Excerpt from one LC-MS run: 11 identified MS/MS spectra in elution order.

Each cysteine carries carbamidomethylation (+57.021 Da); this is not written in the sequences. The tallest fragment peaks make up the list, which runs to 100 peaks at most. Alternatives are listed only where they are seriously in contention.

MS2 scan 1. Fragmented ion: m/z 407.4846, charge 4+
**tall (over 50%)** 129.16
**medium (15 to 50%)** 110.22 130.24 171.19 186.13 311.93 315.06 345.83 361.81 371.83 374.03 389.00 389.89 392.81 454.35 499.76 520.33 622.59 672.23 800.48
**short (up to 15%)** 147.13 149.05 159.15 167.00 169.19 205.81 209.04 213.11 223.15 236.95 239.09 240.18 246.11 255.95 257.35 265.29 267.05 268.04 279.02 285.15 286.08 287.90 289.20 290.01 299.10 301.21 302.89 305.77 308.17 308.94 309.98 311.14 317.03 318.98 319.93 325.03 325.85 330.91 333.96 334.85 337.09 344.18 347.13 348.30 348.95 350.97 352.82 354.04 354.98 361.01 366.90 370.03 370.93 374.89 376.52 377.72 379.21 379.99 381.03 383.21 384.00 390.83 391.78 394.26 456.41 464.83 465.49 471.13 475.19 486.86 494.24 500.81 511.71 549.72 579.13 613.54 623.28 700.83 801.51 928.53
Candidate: GKVVSVEKGSTTAHVK
Reliability: 0.99
Other contenders: none in contention
Modified residues: none
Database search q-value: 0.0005
Source protein: Molybdenum-pterin binding protein (BK022_02845, A0A1S1PBG1)
Marked peaks:
110.22 imm. H
129.16 y1-18
147.13 y1
186.13 b2
246.11 y2
285.15 b3
383.21 y3
454.35 y4
464.83 y9^2
622.59 y12^2
672.23 y13^2
800.48 y8
801.51 y8 13C
928.53 y9

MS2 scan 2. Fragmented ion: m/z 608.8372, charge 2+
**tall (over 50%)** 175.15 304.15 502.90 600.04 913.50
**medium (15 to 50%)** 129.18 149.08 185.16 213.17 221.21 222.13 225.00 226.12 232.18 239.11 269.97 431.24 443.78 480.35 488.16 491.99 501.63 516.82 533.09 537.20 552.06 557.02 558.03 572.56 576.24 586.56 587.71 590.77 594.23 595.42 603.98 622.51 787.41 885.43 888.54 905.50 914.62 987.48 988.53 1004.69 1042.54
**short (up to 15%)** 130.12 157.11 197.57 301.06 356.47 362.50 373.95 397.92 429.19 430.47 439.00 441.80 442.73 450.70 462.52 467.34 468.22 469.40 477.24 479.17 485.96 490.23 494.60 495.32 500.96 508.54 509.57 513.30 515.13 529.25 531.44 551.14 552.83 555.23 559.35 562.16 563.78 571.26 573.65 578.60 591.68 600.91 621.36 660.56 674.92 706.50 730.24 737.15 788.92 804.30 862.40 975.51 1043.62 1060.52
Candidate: LVVTSGAREER
Reliability: 0.98
Other contenders: none in contention
Modified residues: none
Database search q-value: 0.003
Source protein: Response regulator (KEC54_21285, A0AAX3WDY0)
Marked peaks:
157.11 y1-18
175.15 y1
185.16 a2
213.17 b2
304.15 y2
502.90 y9^2
571.26 y4-18
600.04 parent-18^2
787.41 y7-17
804.30 y7
905.50 y8
913.50 b9
914.62 b9 13C
987.48 y9-17
988.53 y9-17 13C
1042.54 b10
1043.62 b10 13C

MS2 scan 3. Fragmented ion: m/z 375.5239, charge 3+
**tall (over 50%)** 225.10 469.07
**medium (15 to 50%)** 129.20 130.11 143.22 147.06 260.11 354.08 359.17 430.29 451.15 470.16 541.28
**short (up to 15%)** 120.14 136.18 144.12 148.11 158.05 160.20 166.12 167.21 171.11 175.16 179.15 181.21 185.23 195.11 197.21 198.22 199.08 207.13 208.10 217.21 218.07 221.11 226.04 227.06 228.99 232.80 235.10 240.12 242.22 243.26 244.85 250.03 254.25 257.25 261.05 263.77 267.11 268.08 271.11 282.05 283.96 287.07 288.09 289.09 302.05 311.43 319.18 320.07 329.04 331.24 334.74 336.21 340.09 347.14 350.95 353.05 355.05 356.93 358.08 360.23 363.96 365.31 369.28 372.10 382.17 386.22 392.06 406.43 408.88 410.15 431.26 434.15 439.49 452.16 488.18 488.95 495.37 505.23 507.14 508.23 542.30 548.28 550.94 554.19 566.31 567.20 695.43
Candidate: SHEDPEAVLK
Reliability: 0.99
Other contenders: none in contention
Modified residues: none
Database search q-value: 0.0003
Source protein: Diacylglycerol kinase (dmrA, A0A1S1P1D0)
Marked peaks:
147.06 y1
225.10 b2
260.11 y2
283.96 b5^2
354.08 b3
359.17 y3
360.23 y3 13C
430.29 y4
431.26 y4 13C
451.15 b4-18 or y8^2
469.07 b4
470.16 b4 13C
541.28 y5-18
566.31 b5
567.20 b5 13C

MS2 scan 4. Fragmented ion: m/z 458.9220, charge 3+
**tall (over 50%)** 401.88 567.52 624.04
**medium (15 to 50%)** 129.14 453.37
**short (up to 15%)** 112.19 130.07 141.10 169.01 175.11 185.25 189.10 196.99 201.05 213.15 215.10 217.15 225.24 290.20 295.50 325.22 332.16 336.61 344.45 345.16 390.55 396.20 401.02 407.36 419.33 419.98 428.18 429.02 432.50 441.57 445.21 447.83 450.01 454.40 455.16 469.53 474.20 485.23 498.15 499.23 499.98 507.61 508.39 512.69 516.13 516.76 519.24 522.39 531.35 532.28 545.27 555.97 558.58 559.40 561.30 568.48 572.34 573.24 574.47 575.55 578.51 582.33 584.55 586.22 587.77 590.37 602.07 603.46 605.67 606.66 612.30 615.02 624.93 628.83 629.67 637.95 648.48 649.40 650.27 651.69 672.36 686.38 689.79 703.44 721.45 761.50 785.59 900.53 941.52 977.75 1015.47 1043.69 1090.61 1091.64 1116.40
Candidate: KLTDDLVVCRR
Reliability: 0.99
Other contenders: none in contention
Modified residues: only the fixed ones
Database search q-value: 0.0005
Source protein: DNA-directed RNA polymerase subunit beta (rpoB, A9W8N8)
Marked peaks:
175.11 y1
325.22 b3-18
401.88 y6^2
474.20 y3-17
516.76 y8^2
567.52 y9^2
573.24 b5
590.37 y4
615.02 y10-18^2
624.04 y10^2
672.36 y5-17

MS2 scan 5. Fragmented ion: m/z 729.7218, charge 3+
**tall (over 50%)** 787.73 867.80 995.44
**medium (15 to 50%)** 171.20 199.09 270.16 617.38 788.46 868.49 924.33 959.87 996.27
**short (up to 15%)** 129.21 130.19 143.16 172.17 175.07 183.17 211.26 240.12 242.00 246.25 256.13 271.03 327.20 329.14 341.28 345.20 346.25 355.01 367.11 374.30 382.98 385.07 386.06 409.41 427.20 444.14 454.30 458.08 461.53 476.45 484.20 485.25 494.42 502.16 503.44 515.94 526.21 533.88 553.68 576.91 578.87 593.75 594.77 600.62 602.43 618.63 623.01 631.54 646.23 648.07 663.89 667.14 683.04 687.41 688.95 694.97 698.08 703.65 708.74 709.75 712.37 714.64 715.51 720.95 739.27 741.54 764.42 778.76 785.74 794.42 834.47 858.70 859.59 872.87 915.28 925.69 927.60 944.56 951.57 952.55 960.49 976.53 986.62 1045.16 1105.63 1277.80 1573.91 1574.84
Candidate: VVAALCPAEGEQKFSPEKVK
Reliability: 0.99
Other contenders: none in contention
Modified residues: only the fixed ones
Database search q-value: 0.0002
Source protein: Polyribonucleotide nucleotidyltransferase (pnp, A9W8P8)
Marked peaks:
129.21 y1-18
171.20 a2
199.09 b2
246.25 y2
270.16 b3
341.28 b4
374.30 y3
454.30 b5
503.44 y4
600.62 y5
687.41 y6
764.42 b8-18
787.73 y14^2
794.42 b15^2
834.47 y7
858.70 y15-18^2
867.80 y15^2
924.33 y16^2
944.56 y8-18
959.87 y17^2
995.44 y18^2
1573.91 y14
1574.84 y14 13C

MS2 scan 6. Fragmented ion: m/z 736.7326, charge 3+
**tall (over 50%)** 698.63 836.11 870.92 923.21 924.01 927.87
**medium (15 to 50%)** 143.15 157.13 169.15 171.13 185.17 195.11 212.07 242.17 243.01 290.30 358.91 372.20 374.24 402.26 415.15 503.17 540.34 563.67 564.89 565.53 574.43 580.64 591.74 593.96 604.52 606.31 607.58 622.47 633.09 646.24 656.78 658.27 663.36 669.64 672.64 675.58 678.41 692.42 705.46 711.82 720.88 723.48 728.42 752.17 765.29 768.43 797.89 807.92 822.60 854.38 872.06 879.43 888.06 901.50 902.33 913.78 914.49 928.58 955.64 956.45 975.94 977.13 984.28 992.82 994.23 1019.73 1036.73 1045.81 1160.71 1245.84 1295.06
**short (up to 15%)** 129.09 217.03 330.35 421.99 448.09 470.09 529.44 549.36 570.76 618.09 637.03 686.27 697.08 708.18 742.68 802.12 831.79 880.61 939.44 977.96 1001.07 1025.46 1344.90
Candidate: AVALNPNLAIAHSNLSGVYQR
Reliability: 0.99
Other contenders: none in contention
Modified residues: none
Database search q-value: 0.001
Marked peaks:
143.15 a2
157.13 y1-18
171.13 b2
242.17 b3
580.64 y10^2 or y16^3
622.47 y5
637.03 b13^2
663.36 b7-17
765.29 y14^2
822.60 b17^2 or y7
870.92 y16^2
927.87 y17^2
984.28 y18^2
1019.73 y19^2
1160.71 y10
1344.90 y12

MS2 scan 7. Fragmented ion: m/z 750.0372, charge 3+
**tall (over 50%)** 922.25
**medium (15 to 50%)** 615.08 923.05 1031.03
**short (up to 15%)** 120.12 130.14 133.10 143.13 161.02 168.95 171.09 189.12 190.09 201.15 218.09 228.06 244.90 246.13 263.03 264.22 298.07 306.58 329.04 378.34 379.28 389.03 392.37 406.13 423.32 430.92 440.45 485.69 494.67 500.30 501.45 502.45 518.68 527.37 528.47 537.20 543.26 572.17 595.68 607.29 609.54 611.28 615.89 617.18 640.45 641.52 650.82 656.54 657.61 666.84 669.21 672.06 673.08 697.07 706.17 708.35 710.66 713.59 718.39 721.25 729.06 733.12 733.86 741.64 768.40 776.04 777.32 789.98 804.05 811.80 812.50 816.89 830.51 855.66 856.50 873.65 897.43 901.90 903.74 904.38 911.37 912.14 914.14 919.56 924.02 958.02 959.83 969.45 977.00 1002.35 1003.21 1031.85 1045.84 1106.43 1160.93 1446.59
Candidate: STGCPNGCARPFISEIGLVGR
Reliability: 0.99
Other contenders: none in contention
Modified residues: only the fixed ones
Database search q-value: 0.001
Source protein: Sulfite reductase [NADPH] hemoprotein beta-component (cysI, A9W4X6)
Marked peaks:
120.12 imm. F
161.02 a2
171.09 b2-18
189.12 b2
406.13 b4
501.45 y5
502.45 y5 13C
615.08 y17^3
617.18 b6
812.50 y8-18
873.65 y16^2
922.25 y17^2

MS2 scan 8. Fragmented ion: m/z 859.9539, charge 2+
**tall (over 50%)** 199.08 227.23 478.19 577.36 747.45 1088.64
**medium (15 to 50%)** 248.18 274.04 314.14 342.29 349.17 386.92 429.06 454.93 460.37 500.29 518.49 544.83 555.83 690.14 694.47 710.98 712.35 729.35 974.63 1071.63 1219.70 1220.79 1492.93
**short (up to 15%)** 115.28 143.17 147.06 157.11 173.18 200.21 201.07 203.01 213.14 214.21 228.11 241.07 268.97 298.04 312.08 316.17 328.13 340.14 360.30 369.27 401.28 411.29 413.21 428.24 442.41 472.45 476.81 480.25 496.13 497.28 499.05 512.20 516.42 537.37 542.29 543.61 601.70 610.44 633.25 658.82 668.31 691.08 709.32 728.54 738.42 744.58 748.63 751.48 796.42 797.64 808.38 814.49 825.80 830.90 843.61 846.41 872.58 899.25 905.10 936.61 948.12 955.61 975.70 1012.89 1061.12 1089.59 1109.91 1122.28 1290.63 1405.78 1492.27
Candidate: LLSDAMNNLGLVETTK
Reliability: 0.99
Other contenders: none in contention
Modified residues: none
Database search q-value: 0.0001
Marked peaks:
147.06 y1
199.08 a2
227.23 b2
248.18 y2
314.14 b3
349.17 y3
401.28 a4
411.29 b4-18
478.19 y4
500.29 b5
544.83 y10^2
577.36 y5
610.44 y11^2
747.45 y7
748.63 y7 13C
974.63 y9
975.70 y9 13C
1071.63 y10-17
1088.64 y10
1089.59 y10 13C
1219.70 y11
1220.79 y11 13C
1290.63 y12
1405.78 y13

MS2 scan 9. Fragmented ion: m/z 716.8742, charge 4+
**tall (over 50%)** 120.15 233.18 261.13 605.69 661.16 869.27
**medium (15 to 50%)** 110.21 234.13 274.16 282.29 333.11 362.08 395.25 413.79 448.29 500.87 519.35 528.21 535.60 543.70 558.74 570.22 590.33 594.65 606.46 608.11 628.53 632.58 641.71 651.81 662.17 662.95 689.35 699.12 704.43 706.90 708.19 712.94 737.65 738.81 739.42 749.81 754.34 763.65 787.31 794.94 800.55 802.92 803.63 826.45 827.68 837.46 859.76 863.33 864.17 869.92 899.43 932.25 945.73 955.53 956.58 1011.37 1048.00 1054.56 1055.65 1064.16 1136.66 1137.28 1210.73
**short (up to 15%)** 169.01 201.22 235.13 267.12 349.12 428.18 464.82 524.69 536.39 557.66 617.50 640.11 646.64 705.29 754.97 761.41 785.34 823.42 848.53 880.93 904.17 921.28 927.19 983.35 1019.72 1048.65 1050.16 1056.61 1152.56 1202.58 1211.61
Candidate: FLTEQAHFANTPALLGVVEHVAADGTR
Reliability: 0.99
Other contenders: none in contention
Modified residues: none
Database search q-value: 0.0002
Source protein: Maltokinase (treS, A0A1S1P8L9)
Marked peaks:
110.21 imm. H
120.15 imm. F
233.18 a2
261.13 b2
333.11 y3
362.08 b3
448.29 y4
519.35 y5
590.33 y6
689.35 y7
754.34 y15^2
802.92 y16^2
826.45 y8
955.53 y9
1019.72 y20^2
1054.56 y10
1210.73 y12
1211.61 y12 13C

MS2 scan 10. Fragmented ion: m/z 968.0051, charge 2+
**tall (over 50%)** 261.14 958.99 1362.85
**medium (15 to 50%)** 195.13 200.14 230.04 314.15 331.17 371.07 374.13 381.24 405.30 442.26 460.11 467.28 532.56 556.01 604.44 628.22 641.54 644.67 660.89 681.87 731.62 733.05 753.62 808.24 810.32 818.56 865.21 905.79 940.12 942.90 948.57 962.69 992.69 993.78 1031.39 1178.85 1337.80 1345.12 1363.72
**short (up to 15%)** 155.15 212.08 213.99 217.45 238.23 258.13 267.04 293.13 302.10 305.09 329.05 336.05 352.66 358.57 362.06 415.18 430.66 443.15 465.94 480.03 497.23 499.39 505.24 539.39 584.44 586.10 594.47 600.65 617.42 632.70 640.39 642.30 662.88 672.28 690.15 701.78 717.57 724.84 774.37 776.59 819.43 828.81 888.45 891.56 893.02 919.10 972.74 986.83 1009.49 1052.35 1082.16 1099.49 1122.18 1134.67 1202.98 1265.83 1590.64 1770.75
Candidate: QAMELPSWTGVFLIGGTK
Reliability: 0.99
Other contenders: none in contention
Modified residues: none
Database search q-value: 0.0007
Marked peaks:
200.14 b2
305.09 y3
314.15 b3-17
331.17 b3
362.06 y4
442.26 b4-18
460.11 b4
681.87 y13^2
891.56 y9
958.99 parent-18^2
992.69 y10
1178.85 y11
1265.83 y12
1362.85 y13
1363.72 y13 13C

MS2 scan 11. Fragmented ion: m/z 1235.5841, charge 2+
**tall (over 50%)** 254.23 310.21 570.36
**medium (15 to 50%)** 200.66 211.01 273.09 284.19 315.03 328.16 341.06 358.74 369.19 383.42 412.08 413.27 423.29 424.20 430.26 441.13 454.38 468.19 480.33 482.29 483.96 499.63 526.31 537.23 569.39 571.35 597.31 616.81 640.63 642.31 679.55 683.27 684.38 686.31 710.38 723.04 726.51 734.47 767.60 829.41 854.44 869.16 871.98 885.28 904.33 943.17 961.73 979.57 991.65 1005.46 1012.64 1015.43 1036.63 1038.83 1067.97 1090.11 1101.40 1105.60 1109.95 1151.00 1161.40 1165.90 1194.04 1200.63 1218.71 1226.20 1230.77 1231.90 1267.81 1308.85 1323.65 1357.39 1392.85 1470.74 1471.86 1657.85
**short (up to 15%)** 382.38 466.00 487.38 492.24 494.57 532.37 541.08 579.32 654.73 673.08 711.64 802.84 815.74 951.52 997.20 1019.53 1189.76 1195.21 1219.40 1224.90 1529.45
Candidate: ATVLDDAGAWFGFEQEYFLYK
Reliability: 0.90
Other contenders: none in contention
Modified residues: none
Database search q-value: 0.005
Marked peaks:
254.23 b3-18
310.21 y2
423.29 y3
424.20 y3 13C
482.29 b5-18
570.36 y4
597.31 b6-18
686.31 b7
1226.20 parent-18^2
1323.65 y10
1470.74 y11
1471.86 y11 13C

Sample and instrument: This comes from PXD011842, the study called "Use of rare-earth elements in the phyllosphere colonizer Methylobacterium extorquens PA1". The sample is from Methylorubrum extorquens PA1. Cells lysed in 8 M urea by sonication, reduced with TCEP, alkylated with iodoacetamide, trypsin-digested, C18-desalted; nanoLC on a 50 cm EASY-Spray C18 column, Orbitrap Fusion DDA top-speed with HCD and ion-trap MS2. Recorded for this sample: strain: PA1; material: bacterial cells. The proteins had been digested by trypsin. Mass spectrometer Orbitrap Fusion, fragmentation HCD. Fragment m/z values are accurate only to about 0.5.